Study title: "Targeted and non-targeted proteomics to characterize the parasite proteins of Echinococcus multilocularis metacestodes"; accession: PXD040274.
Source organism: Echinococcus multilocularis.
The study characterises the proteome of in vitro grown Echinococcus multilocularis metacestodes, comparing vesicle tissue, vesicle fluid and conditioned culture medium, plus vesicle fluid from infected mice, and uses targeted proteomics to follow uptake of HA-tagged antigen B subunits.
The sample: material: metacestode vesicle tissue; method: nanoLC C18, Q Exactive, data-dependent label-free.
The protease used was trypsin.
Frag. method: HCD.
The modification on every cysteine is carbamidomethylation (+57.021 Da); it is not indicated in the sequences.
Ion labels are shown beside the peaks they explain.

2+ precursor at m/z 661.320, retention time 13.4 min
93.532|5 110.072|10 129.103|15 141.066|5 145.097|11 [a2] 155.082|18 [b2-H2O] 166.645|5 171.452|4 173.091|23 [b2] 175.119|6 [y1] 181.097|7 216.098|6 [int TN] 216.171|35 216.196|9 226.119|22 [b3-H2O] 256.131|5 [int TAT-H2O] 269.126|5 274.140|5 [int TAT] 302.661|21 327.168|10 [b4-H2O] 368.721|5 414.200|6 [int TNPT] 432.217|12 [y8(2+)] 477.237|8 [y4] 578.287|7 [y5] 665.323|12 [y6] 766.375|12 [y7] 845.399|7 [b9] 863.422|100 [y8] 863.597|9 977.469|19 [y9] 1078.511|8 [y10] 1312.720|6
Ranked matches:
1. ATATNPTSTSNTR	0.99
Mods: none | Calculated monoisotopic mass: 1320.6270 Da | Explained intensity: 68% | Bonds covered: 9 of 12 | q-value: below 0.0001 | Protein: Nucleoporin seh1 A (EmuJ_000443000, A0A068XXP2) | Position in protein: 124-136 | Organism: Echinococcus multilocularis | Order taken from the database: A1-T2, S10-T12